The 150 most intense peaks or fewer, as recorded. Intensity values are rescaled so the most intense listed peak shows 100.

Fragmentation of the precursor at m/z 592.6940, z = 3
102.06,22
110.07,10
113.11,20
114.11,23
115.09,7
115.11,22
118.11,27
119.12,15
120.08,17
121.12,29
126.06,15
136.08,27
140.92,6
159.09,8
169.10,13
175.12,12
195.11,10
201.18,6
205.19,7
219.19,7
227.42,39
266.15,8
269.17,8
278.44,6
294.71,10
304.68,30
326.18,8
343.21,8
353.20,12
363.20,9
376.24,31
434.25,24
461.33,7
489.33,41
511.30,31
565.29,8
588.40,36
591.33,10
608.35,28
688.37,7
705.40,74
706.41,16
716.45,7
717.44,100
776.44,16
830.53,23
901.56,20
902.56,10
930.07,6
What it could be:
1. [iTRAQ8plex]-ALVELAVAPPPAPAR [0.99]
Formula: C75[13C]7H138N21[15N]O21; Calculated monoisotopic mass: 1775.0612 Da; Precursor mass error: -0.6 ppm; Share of listed intensity explained: 76%; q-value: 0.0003
Annotated peaks:
102.06 → immonium E
113.11 → reporter ion
114.11 → reporter ion
115.11 → reporter ion
118.11 → reporter ion
119.12 → reporter ion
121.12 → reporter ion
169.10 → int(AP)
175.12 → y1
195.11 → int(PP)
266.15 → int(APP)
304.68 → y6^2
326.18 → y3-NH3
343.21 → y3
353.20 → y7^2
363.20 → int(APPP)
376.24 → b1
461.33 → a2
489.33 → b2
511.30 → y5
588.40 → b3
608.35 → y6
688.37 → y7-NH3
705.40 → y7
706.41 → y7 isotope
717.44 → b4
776.44 → y8
830.53 → b5
901.56 → b6
902.56 → b6 isotope

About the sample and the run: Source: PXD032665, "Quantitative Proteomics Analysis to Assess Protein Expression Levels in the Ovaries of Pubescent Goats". Derived from Capra hircus. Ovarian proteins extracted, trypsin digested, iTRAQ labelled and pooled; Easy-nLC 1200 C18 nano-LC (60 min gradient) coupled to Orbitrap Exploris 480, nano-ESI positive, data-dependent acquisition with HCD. Recorded for this sample: strain: Anhui white goat; material: ovary; itraq mix: prepubertal and pubertal ovaries. Enzyme: trypsin.